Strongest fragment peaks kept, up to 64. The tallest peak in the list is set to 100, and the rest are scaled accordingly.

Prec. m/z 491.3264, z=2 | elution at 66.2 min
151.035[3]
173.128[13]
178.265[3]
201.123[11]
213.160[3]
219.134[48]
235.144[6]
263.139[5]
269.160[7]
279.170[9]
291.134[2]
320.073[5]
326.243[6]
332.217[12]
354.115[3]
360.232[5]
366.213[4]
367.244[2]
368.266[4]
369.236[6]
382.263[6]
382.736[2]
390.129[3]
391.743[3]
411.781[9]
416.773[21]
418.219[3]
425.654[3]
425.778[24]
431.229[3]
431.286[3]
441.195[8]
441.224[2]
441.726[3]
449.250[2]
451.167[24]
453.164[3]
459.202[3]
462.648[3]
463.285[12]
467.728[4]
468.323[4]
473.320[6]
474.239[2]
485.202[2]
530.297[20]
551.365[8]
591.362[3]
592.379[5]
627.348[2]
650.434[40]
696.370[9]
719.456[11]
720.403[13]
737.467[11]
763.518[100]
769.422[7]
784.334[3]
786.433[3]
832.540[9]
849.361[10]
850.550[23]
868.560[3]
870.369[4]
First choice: IPRLAVISI [secure, 98%]
Chemical formula: C46H84N12O11
Error: -0.0 ppm
Intensity explained: 52%
Cleavages seen: 6 of 8
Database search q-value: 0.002
Protein: Adenylate cyclase type 8 (ADCY8, P40145)
Protein positions: 310-318
Organism: Homo sapiens
Stretches of unproven order: P2-R3, L4-A5
Fragment annotation:
151.035[3] unknown
173.128[13] unknown
178.265[3] unknown
201.123[11] y2-H2O
213.160[3] internal-VI
219.134[48] y2
235.144[6] unknown
263.139[5] unknown
269.160[7] unknown
279.170[9] unknown
291.134[2] unknown
320.073[5] unknown
326.243[6] unknown
332.217[12] y3
354.115[3] unknown
360.232[5] unknown
366.213[4] unknown
367.244[2] b3
368.266[4] unknown
369.236[6] unknown
382.263[6] b7++
382.736[2] unknown
390.129[3] unknown
391.743[3] unknown
411.781[9] unknown
416.773[21] b8-H2O++
418.219[3] unknown
425.654[3] unknown
425.778[24] b8++
431.229[3] unknown
431.286[3] y4
441.195[8] unknown
441.224[2] unknown
441.726[3] unknown
449.250[2] unknown
451.167[24] unknown
453.164[3] unknown
459.202[3] unknown
462.648[3] unknown
463.285[12] unknown
467.728[4] unknown
468.323[4] unknown
473.320[6] unknown
474.239[2] unknown
485.202[2] unknown
530.297[20] unknown
551.365[8] b5
591.362[3] unknown
592.379[5] unknown
627.348[2] unknown
650.434[40] b6
696.370[9] unknown
719.456[11] unknown
720.403[13] unknown
737.467[11] unknown
763.518[100] b7
769.422[7] unknown
784.334[3] unknown
786.433[3] unknown
832.540[9] b8-H2O
849.361[10] unknown
850.550[23] b8
868.560[3] y8
870.369[4] unknown

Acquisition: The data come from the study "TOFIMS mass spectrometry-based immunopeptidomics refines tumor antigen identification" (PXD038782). The biological material was derived from Homo sapiens. HLA class I and II immunoaffinity purification (W6/32, Tü39, L243); peptides analysed in technical replicates on nanoElute-timsTOF Pro in PASEF mode with CID, or on Ultimate 3000-Orbitrap Fusion Lumos with CID/HCD, 90 min gradient. Experimental condition: extract: HLA ligand immunoaffinity purification; method: Orbitrap Fusion Lumos DDA. The samples were not digested with a protease. Spectra were acquired by CID fragmentation.